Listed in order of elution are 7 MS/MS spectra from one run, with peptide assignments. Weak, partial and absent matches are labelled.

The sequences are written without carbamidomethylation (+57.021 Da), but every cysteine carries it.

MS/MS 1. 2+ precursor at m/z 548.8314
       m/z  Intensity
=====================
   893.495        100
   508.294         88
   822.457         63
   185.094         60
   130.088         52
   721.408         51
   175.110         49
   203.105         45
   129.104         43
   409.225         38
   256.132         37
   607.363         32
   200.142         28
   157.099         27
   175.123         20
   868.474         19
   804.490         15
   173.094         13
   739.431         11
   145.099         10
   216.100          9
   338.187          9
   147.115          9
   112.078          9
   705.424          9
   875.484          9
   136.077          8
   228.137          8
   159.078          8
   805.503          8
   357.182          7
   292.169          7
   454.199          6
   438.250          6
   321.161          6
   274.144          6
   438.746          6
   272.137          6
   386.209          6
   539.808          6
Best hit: YKVSSITAVK as its M+1 isotope (prob. 0.35)
Annotated peaks: 129.104 y(1)-H2O; 130.088 y(1)-NH3; 136.077 Y immonium; 147.115 y(1); 274.144 b(5)-H2O^2+; 292.169 b(2); 539.808 precursor-NH3^2+; 705.424 y(7); 804.490 y(8)

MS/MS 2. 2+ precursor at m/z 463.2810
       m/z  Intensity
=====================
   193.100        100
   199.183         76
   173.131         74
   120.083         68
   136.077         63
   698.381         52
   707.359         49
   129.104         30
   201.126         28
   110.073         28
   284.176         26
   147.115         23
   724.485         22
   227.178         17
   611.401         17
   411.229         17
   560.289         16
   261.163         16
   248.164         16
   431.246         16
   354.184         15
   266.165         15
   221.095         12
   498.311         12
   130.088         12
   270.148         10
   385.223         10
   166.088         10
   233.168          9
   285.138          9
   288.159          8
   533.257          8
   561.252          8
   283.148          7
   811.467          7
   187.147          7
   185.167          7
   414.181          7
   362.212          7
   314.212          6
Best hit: LISSIYTK as its M+1 isotope (prob. 0.99)
Modifications: none; Molecular formula: C43H73N9O13; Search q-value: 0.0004; Residues whose order the peaks leave open: S4-I5
Annotated peaks: 129.104 y(1)-H2O; 130.088 y(1)-NH3; 136.077 Y immonium; 147.115 y(1); 199.183 a(2); 227.178 b(2); 248.164 y(2); 270.148 int. ISS-H2O; 288.159 int. ISS; 314.212 b(3); 411.229 y(3); 698.381 y(6); 811.467 y(7)

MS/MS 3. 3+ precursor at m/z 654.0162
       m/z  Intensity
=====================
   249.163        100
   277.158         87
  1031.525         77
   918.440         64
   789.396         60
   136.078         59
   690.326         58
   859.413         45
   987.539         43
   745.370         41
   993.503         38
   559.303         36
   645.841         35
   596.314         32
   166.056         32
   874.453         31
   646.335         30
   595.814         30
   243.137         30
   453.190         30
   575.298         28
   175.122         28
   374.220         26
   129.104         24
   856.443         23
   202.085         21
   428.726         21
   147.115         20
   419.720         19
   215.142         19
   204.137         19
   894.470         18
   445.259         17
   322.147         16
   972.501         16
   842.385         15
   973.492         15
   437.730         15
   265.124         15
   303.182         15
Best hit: EYRPQVTILNGENAAAGR as its M+1 isotope (prob. 0.99)
Modifications: none; Molecular formula: C83H135N27O28; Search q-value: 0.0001; Residues whose order the peaks leave open: E1-T7, G11-E12, A16-G17
Annotated peaks: 136.078 Y immonium; 175.122 y(1); 265.124 b(4)-NH3^2+; 303.182 y(3); 374.220 y(4); 428.726 b(7)-H2O^2+; 437.730 b(7)^2+; 445.259 y(5); 559.303 y(6); 745.370 y(8); 842.385 y(9)-NH3; 856.443 b(7)-H2O; 859.413 y(9); 874.453 b(7); 972.501 y(10); 987.539 b(8)

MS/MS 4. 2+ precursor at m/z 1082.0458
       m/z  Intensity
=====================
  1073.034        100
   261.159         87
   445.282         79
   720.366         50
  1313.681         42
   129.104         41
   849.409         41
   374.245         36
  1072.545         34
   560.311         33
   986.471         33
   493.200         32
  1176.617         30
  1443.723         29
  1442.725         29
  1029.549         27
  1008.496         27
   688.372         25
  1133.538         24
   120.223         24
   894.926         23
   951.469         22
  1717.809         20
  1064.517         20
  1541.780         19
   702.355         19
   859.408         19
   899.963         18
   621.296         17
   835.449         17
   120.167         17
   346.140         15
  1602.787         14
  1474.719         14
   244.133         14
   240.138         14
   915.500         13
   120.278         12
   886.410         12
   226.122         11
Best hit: FSEEKVEHFNNLQDALNK as its M+1 isotope (prob. 0.99)
Modifications: none; Molecular formula: C95H144N26O32; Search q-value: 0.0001; Residues whose order the peaks leave open: F1-E3, N11-L12
Annotated peaks: 129.104 y(1)-H2O; 244.133 y(2)-NH3; 261.159 y(2); 346.140 b(3)-H2O; 374.245 y(3); 445.282 y(4); 493.200 b(4); 560.311 y(5); 621.296 b(5); 688.372 y(6); 702.355 b(6)-H2O; 720.366 b(6); 835.449 y(14)^2+; 849.409 b(7); 859.408 b(14)^2+; 886.410 b(15)-NH3^2+; 894.926 b(15)^2+; 899.963 y(15)^2+; 915.500 y(8); 951.469 b(16)^2+; 986.471 b(8); 1008.496 b(17)^2+; 1029.549 y(9); 1072.545 precursor-H2O^2+; 1073.034 precursor-NH3^2+; 1133.538 b(9); 1176.617 y(10); 1313.681 y(11); 1442.725 y(12); 1443.723 y(12) isotope; 1474.719 b(12); 1541.780 y(13); 1602.787 b(13); 1717.809 b(14)

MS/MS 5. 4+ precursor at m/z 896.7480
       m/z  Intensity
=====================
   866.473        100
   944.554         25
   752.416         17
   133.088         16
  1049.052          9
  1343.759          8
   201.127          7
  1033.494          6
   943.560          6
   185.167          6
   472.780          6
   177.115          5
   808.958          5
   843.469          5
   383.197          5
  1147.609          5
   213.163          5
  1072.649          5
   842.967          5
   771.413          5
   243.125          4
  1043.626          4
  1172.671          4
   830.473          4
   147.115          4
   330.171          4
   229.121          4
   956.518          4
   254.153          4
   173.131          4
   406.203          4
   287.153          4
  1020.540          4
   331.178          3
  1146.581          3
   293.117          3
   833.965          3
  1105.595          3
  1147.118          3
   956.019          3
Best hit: KLVLNVGYSHPVEFTPEEGITVEVPSNTSVIVK as its M+2 isotope (prob. 0.90)
Modifications: none; Molecular formula: C163H261N39O51; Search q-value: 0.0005; Residues whose order the peaks leave open: K1-T15, P16-E17, T21-V22, P25-V32
Annotated peaks: 147.115 y(1); 330.171 int. TVE; 472.780 y(9)^2+; 830.473 y(8)-NH3; 833.965 b(15)-H2O^2+; 842.967 b(15)^2+; 843.469 b(15)^2+ isotope; 944.554 y(9); 956.019 b(17)^2+; 956.518 b(17)^2+ isotope; 1020.540 b(18)^2+; 1043.626 y(10); 1049.052 b(19)^2+; 1105.595 b(20)^2+; 1147.118 b(21)-H2O^2+; 1147.609 b(21)-NH3^2+; 1172.671 y(11)

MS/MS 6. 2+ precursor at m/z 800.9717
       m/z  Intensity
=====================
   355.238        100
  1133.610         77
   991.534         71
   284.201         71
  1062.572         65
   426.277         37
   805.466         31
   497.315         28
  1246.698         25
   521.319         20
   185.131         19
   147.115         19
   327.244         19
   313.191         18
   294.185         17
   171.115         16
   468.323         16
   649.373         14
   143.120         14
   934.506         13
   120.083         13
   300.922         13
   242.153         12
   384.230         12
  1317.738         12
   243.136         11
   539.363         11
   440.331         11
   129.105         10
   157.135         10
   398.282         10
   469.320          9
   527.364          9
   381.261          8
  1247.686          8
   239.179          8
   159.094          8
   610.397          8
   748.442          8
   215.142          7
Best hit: GIIAIAAGEGVQNLFK (prob. 0.99)
Modifications: none; Molecular formula: C73H121N19O21; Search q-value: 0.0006; Specificity: one end was not made by the enzyme; Residues whose order the peaks leave open: G1-I2, N13-L14
Annotated peaks: 120.083 F immonium; 129.105 y(1)-H2O; 143.120 a(2); 147.115 y(1); 157.135 int. IA-CO; 171.115 b(2); 185.131 int. IA; 284.201 b(3); 294.185 y(2); 313.191 int. IAAG; 327.244 a(4); 355.238 b(4); 440.331 a(5); 468.323 b(5); 521.319 y(4); 539.363 b(6); 610.397 b(7); 649.373 y(5); 748.442 y(6); 805.466 y(7); 934.506 y(8); 991.534 y(9); 1062.572 y(10); 1133.610 y(11); 1246.698 y(12); 1317.738 y(13)

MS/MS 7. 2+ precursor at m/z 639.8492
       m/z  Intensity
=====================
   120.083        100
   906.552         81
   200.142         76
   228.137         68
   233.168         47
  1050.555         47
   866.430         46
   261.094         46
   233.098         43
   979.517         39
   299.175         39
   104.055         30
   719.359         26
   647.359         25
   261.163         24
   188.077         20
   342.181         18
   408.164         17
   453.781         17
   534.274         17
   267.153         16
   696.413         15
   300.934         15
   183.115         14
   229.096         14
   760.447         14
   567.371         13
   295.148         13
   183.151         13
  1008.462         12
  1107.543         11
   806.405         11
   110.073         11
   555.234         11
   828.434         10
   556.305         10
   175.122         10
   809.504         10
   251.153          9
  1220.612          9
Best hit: NLALFYFAYR as its M+1 isotope (prob. 0.99)
Modifications: none; Molecular formula: C64H88N14O14; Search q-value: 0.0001; Residues whose order the peaks leave open: N1-L2, Y6-Y9
Annotated peaks: 120.083 F immonium; 175.122 y(1); 200.142 a(2); 228.137 b(2); 233.168 int. LF-CO; 261.163 int. LF; 299.175 b(3); 719.359 y(5); 866.430 y(6); 979.517 y(7); 1050.555 y(8)

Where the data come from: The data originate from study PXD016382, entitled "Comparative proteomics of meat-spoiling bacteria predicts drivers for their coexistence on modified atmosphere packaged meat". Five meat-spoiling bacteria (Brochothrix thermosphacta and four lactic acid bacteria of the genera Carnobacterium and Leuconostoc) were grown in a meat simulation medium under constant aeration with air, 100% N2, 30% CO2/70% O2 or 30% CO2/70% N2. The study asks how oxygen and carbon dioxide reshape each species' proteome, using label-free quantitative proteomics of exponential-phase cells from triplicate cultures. Conditions of this sample: material: bacterial cells; medium: meat simulation medium; time: exponential growth phase. The protease here was trypsin. For these measurements the instrument was Q Exactive HF-X and fragmentation was done by HCD.